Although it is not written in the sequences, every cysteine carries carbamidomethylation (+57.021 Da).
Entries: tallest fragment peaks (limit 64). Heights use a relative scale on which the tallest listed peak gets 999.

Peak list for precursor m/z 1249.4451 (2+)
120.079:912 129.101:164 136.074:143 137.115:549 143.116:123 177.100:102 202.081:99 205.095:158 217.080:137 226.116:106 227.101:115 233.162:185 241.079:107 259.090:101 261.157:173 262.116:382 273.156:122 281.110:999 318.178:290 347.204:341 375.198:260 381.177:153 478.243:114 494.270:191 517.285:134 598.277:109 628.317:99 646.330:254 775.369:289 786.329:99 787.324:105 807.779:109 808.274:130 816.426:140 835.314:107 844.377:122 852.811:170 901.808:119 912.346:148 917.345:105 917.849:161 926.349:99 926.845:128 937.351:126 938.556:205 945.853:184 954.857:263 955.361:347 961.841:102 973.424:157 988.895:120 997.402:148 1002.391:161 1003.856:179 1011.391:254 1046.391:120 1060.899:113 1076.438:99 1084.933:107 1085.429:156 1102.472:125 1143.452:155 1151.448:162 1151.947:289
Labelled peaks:
- y2, 281.110
- y5, 598.277
- y7, 786.329
- b3, 381.177
- b4, 517.285
- b5, 646.330
- b6, 775.369
- b5-H2O, 628.317
- b7-H3PO4, 844.377
- b8-H3PO4, 973.424
- b9-H3PO4, 1102.472
- b13-H3PO4(2+), 807.779
- b15-H3PO4(2+), 901.808
- b17-H3PO4(2+), 1003.856
- a2, 217.080
- internal GFG, 262.116
- internal FGL, 318.178
- internal GFGL, 375.198
- immonium F, 120.079
- b13-H3PO4(2+) iso1, 808.274
Assignment: DEK(+8.01)K(+8.01)EES(+79.97)EES(+79.97)DDDMGFGLFD
Probability: 0.99
Mods: a heavy SILAC label on K3, a heavy SILAC label on K4, phosphorylation on S7 and phosphorylation on S10 | Calculated monoisotopic mass: 2496.8776 Da | Precursor mass error: -0.8 ppm | Explained intensity: 41% | Backbone bonds with an ion: 7 of 19 | Source protein: Large ribosomal subunit protein P2 (RPLP2, P05387) | Taxon: Homo sapiens | Stretches of unproven order: D1-K3, S7-D13, M14-G15, F16-L18, F19-D20

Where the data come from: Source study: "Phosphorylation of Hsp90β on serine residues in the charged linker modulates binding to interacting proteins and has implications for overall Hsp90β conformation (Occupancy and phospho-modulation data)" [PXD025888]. The material is from Homo sapiens. MS used: Orbitrap Fusion.